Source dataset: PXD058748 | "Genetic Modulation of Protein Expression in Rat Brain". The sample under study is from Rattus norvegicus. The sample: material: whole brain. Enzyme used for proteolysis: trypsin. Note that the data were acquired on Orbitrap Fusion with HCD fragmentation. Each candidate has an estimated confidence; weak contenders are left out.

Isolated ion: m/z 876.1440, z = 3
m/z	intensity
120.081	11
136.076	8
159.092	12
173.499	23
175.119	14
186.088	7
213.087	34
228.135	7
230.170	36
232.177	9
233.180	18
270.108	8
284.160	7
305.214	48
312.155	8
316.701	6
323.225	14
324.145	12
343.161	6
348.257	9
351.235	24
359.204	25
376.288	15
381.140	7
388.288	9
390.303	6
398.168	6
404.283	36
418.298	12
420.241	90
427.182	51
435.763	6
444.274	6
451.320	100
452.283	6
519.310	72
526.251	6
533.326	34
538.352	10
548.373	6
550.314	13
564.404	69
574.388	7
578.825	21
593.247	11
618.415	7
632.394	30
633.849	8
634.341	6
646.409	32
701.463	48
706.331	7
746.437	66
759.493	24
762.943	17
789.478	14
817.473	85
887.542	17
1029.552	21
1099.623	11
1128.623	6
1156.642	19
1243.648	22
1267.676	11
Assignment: (tmtpro)-VDINAPDVDVQGPDWHLK(tmtpro)
Confidence: very strong, 99%
Other possibilities: -
Chemical formula: C106[13C]14H186N26[15N]4O35; Calculated monoisotopic mass: 2625.4048 Da; Precursor mass error: +2.0 ppm; Matched intensity: 67%; Bonds covered: 14 of 17; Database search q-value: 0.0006; Neutral mass: 2625.410 Da; Stretches of unproven order: P6-D7, V10-Q11, P13-D14
Identified fragments:
* 159.092 = W immonium
* 186.088 = internal NA
* 213.087 = internal PD
* 228.135 = internal IN
* 270.108 = internal GPD
* 305.214 = whole tag
* 312.155 = internal PDV
* 324.145 = internal WH
* 343.161 = internal DIN
* 351.235 = y3++
* 376.288 = a1
* 398.168 = internal NAPD
* 404.283 = b1
* 427.182 = internal PDVD
* 435.763 = y4-NH3++
* 444.274 = y4++
* 451.320 = y1
* 519.310 = b2
* 526.251 = internal PDVDV
* 550.314 = y6++
* 564.404 = y2
* 578.825 = y7++
* 632.394 = b3
* 633.849 = y8-H2O++
* 634.341 = y8-NH3++
* 701.463 = y3
* 746.437 = b4
* 789.478 = a5
* 817.473 = b5
* 887.542 = y4
* 1029.552 = b7
* 1099.623 = y6
* 1128.623 = b8
* 1156.642 = y7
* 1243.648 = b9
* 1267.676 = y8-NH3